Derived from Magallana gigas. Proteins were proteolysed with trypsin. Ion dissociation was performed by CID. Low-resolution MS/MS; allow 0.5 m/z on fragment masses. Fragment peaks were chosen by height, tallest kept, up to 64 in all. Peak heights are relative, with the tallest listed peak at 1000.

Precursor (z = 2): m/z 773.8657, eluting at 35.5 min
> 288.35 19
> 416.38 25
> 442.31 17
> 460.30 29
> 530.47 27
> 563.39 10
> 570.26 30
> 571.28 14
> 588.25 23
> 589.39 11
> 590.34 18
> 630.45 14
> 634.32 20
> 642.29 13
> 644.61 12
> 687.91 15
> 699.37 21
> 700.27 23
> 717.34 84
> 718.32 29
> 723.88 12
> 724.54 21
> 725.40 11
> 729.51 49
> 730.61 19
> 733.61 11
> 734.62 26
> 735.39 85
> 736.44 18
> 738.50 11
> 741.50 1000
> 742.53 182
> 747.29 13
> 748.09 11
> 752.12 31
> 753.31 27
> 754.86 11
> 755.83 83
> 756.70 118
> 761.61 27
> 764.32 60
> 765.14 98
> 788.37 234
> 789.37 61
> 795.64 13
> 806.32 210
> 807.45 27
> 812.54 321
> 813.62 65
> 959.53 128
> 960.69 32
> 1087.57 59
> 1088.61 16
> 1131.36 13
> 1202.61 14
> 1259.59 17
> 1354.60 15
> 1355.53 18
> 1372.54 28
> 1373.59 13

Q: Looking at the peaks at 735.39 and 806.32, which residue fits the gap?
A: They sit 70.93 apart, and that matches alanine (A) (residue mass 71.04).

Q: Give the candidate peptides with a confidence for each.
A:
1. ATDGDQFAPNNQLR 99%

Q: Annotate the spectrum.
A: y(3) (416.38) | y(4) (530.47) | y(6) (741.50) | y(7) (812.54) | y(8) (959.53) | y(9) (1087.57) | b(5) (460.30) | b(6) (588.25) | b(7) (735.39) | b(8) (806.32) | b(13) (1372.54) | y(6)-17 (724.54) | y(13)-18(2+) (729.51) | b(6)-18 (570.26) | b(7)-18 (717.34) | b(8)-18 (788.37) | prec-18(2+) (765.14) | b(6)+i (589.39) | y(6)-17+i (725.40) | b(7)+i (736.44) | y(6)+i (742.53) | b(8)+i (807.45) | y(7)+i (813.62) | y(8)+i (960.69) | y(9)+i (1088.61) | b(13)+i (1373.59)

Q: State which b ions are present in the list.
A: b5, b6, b7, b8 and b13.

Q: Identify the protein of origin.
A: Protocadherin Fat 4 (CGI_10011029, K1QB61), residues 1953 to 1966; it is shared, with other genes numbering 1.